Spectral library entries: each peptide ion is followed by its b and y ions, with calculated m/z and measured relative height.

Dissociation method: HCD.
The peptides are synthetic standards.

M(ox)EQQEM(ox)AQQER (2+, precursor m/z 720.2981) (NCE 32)
175.1190[440] [y1],
277.0853[670] [b2],
304.1616[490] [y2],
405.1439[750] [b3],
432.2201[750] [y3],
533.2025[320] [b4],
560.2787[630] [y4],
582.2591[80] [y9²⁺],
631.3158[1000] [y5],
662.2450[250] [b5],
778.3512[620] [y6],
880.3175[80] [b7],
907.3938[910] [y7],
1035.4524[960] [y8],
1163.5110[460] [y9],
1292.5536[80] [y10]

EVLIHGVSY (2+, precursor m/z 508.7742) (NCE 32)
182.0812[1000] [y1],
229.1183[140] [b2],
269.1132[640] [y2],
342.2024[50] [b3],
394.7187[20] [y7²⁺],
455.2864[10] [b4],
562.2620[240] [y5],
592.3453[30] [b5],
649.3668[90] [b6],
675.3461[80] [y6],
748.4352[60] [b7],
788.4301[180] [y7],
835.4672[80] [b8],
887.4985[10] [y8]

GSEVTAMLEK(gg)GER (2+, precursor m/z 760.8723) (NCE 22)
145.0608[50] [b2],
175.1190[160] [y1],
274.1034[330] [b3],
304.1616[80] [y2],
361.1830[410] [y3],
373.1718[330] [b4],
474.2195[290] [b5],
488.7477[30] [y7²⁺],
545.2566[290] [b6],
574.7900[220] [y9²⁺],
603.3209[320] [y4],
624.3243[340] [y10²⁺],
676.2971[260] [b7],
688.8456[180] [y11²⁺],
732.3635[810] [y5],
789.3811[250] [b8],
845.4476[750] [y6],
918.4237[140] [b9],
976.4880[940] [y7],
1047.5251[760] [y8],
1148.5729[1000] [y9],
1160.5616[260] [b10],
1217.5830[70] [b11],
1247.6412[110] [y10],
1346.6256[100] [b12]